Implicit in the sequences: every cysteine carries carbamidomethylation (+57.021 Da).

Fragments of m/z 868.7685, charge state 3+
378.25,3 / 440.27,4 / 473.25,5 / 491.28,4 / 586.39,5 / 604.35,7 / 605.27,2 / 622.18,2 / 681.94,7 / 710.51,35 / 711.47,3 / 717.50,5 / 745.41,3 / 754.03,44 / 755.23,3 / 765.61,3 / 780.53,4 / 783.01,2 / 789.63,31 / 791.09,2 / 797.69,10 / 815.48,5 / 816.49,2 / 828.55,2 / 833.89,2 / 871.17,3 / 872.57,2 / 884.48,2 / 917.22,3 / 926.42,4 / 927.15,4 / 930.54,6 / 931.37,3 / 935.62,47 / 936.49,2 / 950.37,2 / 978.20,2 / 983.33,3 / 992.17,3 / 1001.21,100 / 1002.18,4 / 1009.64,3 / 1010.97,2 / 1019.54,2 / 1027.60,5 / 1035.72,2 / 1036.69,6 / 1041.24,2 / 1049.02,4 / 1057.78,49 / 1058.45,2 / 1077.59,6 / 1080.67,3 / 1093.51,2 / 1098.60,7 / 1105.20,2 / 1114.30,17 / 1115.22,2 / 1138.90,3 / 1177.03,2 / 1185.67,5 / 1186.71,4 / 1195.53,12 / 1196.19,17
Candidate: TLYLIMEYASGGEVFDYLVAHGR
Est. probability: 99%
Modifications: none; Calculated monoisotopic mass: 2603.2730 Da; Error: +4.1 ppm; Explained intensity: 80%; Backbone bonds with an ion: 14 of 22; Measured neutral mass: 2603.284 Da; Order taken from the database: T1-L2, G12-V14, Y17-V19, A20-R23
Marked peaks: 440.27 is y4, 815.48 is y7 +YLV, 930.54 is y8 +D, 1077.59 is y9 +F, 681.94 is y12^2 +GEV, 710.51 is y13^2 +G, 754.03 is y14^2 +S, 789.63 is y15^2 +A, 871.17 is y16^2 +Y, 935.62 is y17^2 +E, 1001.21 is y18^2 +M, 1057.78 is y19^2 +I, 1114.30 is y20^2 +L, 1195.53 is y21^2 +Y, 797.69 is y21^3, 378.25 is b3 +TLY, 491.28 is b4 +L, 604.35 is b5 +I, 1027.60 is b8 +MEY, 1098.60 is b9 +A, 1185.67 is b10 +S, 586.39 is b5-H2O, 717.50 is b6-H2O, 1009.64 is b8-H2O, 1080.67 is b9-H2O, 605.27 is b5+i, 816.49 is y7+i, 931.37 is y8+i, 1186.71 is b10+i

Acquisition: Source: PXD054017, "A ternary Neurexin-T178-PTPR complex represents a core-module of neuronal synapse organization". Species listed for the study: Mus musculus and Rattus norvegicus. Multi-epitope affinity purifications with many antibodies against synaptic proteins, using solubilized mouse brain membranes, were analysed by label-free MS to map trans-synaptic protein networks; IgG and target-knockout APs serve as negative controls. Knockdown of the tetraspanin T178B in cultured neurons tested its role in the Neurexin-T178-PTPR core module. Sample details: material: brain membrane fraction; treatment: affinity purification with anti-CAC1E; method: Orbitrap Elite, CID top10. The digestion used trypsin. Fragmentation method: CID. Expect fragment mass errors of up to 0.5 m/z.